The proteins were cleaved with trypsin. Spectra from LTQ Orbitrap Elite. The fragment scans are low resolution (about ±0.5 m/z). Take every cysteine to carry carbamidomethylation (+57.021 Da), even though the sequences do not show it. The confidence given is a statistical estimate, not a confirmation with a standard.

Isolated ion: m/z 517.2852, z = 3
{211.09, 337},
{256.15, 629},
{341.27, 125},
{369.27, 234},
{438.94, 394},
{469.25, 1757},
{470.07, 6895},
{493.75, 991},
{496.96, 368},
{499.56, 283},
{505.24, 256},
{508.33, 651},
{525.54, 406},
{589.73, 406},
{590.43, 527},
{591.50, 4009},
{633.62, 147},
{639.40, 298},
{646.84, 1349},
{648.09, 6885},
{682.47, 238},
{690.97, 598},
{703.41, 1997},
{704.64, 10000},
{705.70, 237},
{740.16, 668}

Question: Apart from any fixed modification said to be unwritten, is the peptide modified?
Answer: Yes, as follows: a SILAC label on K13.

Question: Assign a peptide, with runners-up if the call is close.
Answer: AALLNQHYQVNFK[Label:2H(4)] - 99%

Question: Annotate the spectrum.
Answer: 256.15 -> b3 | 369.27 -> b4 | 470.07 -> y7^2+ or y11^3+ | 493.75 -> y12^3+ | 591.50 -> y9^2+ | 639.40 -> y5 | 648.09 -> y10^2+ | 704.64 -> y11^2+ | 740.16 -> y12^2+

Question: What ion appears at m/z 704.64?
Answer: The peak at m/z 704.64 is the ion y11^2+, which here means the last 11 residues (LLNQHYQVNFK), charge 2+.

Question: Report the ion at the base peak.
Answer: The m/z 704.64 peak is y11^2+, meaning the last 11 residues (LLNQHYQVNFK), charge 2+.

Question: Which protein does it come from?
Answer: Bifunctional glutamate/proline--tRNA ligase (EPRS1, P07814), residues 217 to 229.